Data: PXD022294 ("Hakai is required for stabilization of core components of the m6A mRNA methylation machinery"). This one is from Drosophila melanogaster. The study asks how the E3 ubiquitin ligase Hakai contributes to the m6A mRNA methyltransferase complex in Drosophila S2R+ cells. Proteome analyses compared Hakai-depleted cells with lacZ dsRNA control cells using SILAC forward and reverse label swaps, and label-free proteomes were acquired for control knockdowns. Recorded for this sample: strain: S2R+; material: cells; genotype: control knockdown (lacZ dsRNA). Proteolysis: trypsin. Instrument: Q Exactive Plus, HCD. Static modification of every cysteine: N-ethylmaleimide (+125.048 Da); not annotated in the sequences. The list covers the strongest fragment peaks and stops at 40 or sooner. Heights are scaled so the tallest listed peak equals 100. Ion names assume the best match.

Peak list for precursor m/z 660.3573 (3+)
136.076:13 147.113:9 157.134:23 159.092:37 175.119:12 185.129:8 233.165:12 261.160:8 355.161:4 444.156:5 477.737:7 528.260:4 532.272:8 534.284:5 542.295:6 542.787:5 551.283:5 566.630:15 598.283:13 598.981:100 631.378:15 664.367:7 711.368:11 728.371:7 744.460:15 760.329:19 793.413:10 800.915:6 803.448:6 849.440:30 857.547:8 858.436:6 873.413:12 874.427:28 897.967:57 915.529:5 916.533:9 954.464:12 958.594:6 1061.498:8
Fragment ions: 147.113 y1+, 598.283 y6+, 711.368 y7+, 874.427 y8+, 800.915 y15++, 849.440 y16++, 566.630 y16+++, 897.967 y17++, 598.981 y17+++, 185.129 b2+, 157.134 a2+, 355.161 int(PGEA), 551.283 int(PPGEAV), 136.076 immonium Y
Rank 1: AIPPGEAVLEKYLSGSGYK (highly likely)
Theoretical neutral mass: 1978.0411 Da; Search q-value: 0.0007; Measured neutral mass: 1978.050 Da